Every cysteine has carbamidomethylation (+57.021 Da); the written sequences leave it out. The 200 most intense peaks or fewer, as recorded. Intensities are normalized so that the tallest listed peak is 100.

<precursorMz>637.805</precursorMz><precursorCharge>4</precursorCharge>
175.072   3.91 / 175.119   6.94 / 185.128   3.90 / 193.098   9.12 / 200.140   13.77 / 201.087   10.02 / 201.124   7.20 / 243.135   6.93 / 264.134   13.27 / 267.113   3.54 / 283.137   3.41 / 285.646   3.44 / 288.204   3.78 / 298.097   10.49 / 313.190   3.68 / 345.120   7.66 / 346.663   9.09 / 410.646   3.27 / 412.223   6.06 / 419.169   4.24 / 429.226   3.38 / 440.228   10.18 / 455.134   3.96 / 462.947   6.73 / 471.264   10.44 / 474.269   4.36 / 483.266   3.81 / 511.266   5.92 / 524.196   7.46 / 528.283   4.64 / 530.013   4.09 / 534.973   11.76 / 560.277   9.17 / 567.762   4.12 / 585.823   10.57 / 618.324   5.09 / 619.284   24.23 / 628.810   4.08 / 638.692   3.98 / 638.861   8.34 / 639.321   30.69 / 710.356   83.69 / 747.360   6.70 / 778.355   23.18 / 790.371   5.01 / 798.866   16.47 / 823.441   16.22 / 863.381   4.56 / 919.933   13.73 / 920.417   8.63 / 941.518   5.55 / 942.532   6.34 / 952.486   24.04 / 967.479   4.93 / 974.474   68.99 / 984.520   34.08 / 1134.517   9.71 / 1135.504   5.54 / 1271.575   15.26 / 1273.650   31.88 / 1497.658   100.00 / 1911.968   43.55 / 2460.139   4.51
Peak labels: 175.119 (y1 +R) | 474.269 (y4 +AVE) | 618.324 (y6 +GS) | 778.355 (y7 +C) | 974.474 (y9 +PV) | 1134.517 (y10 +C) | 567.762 (y10^2) | 1271.575 (y11 +H) | 1497.658 (y13 +PE) | 798.866 (y14^2 +V) | 863.381 (y15^2 +E) | 919.933 (y16^2 +I) | 440.228 (b4) | 511.266 (b5 +A) | 710.356 (b7 +QA) | 823.441 (b8 +I) | 412.223 (b8^2) | 952.486 (b9 +E) | 483.266 (a5) | 185.128 (internal-AI) | 243.135 (internal-IE) | 298.097 (internal-HC) | 313.190 (internal-QAI) | 524.196 (internal-PEHC)
Likeliest peptide: RPADAQAIEVPEHCPVCGSAVER
Conf.: 0.99
Mods: only the fixed ones; Molecular formula: C105H170N34O36S2; Intensity explained: 54%; Backbone bonds with an ion: 13 of 22; Species: Pseudomonas aeruginosa; Observed mass: 2547.191 Da

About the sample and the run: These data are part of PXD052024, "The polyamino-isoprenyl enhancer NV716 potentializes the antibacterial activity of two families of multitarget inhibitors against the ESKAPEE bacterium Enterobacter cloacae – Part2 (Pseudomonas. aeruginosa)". The sample comes from Pseudomonas aeruginosa BWHPSA046. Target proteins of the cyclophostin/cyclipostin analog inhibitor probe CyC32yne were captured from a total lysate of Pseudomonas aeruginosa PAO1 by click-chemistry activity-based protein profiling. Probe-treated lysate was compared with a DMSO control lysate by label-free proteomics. The peptides come from proteins digested with trypsin. The spectra were recorded on Q Exactive Plus. Fragment m/z values are singly charged equivalents where a charge could be assigned, and as recorded otherwise.